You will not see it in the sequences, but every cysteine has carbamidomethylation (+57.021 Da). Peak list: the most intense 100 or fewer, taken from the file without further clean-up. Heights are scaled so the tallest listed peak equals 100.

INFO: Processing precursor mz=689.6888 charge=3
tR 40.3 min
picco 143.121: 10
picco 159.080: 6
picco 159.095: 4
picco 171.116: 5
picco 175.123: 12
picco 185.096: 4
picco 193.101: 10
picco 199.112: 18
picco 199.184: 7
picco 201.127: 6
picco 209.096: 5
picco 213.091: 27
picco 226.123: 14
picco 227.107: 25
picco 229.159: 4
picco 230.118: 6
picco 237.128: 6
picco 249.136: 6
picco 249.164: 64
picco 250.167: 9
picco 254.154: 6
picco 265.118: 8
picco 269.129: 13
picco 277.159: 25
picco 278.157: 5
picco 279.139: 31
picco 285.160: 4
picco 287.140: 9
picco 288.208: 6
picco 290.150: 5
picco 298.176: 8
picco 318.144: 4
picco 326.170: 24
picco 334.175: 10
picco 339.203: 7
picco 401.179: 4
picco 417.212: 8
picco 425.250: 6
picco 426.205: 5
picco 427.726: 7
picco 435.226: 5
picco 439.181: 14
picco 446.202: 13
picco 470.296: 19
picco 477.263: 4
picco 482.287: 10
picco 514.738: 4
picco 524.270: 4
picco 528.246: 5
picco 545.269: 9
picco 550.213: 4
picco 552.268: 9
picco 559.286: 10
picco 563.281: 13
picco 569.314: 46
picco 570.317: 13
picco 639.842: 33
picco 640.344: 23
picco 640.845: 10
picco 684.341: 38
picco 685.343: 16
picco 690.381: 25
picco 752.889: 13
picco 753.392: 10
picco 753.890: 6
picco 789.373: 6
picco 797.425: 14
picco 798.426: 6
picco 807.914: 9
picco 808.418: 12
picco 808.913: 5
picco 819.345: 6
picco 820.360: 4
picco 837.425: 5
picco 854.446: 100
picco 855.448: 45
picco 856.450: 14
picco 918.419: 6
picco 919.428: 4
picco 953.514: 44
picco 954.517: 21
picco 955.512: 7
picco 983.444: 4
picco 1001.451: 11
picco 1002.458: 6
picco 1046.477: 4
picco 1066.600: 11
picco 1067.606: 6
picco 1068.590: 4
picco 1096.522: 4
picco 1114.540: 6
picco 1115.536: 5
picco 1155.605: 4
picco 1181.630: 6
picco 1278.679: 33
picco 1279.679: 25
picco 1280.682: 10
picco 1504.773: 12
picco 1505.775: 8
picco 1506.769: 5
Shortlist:
1. YLGTQPEPDIVGLDSGHIR, probability 99%
PTMs: none | Chemical formula: C91H143N25O30 | Share of listed intensity explained: 60% | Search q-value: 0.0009 | Observed mass: 2066.045 Da | Order not fixed by the main ion series: Y1-G3, P6-E7, G16-R19
Interpreted peaks: 854.45 y8 | 569.31 y5 | 855.45 y8 13C | 953.51 y9 | 684.34 y6 | 1278.68 y12 | 639.84 y12 2+ | 1279.68 y12 13C | 326.17 internal PDI | 640.34 y12 2+ 13C | 954.52 y9 13C | 685.34 y6 13C | 856.45 y8 13C2 | 797.43 y7 | 439.18 internal PEPD | 563.28 b5 | 570.32 y5 13C | 752.89 y14 2+ | 1504.77 y14 | 808.42 y15-H2O 2+ 13C | 1066.60 y10 | 1001.45 b9 | 753.39 y14 2+ 13C | 1280.68 y12 13C2 | 640.85 y12 2+ 13C2 | 334.18 b3 | 482.29 y4 | 545.27 b5-H2O | 807.91 y15-H2O 2+ | 552.27 internal PEPDI | 1505.78 y14 13C | 417.21 b4-H2O | 955.51 y9 13C2 | 427.73 y8 2+ | 1067.61 y10 13C | 1114.54 b10 | 753.89 y14 2+ 13C2 | 1181.63 y11 | 1002.46 b9 13C | 789.37 b7 | 798.43 y7 13C | 837.43 y8-NH3 | 1506.77 y14 13C2 | 808.91 y15-H2O 2+ 13C2 | 1115.54 b10 13C | 435.23 b4 | 477.26 y9 2+ | 1096.52 b10-H2O | 983.44 b9-H2O | 285.16 y5 2+

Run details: Experimental condition: material: liver. The sample was digested using trypsin. Note that fragmentation was by HCD.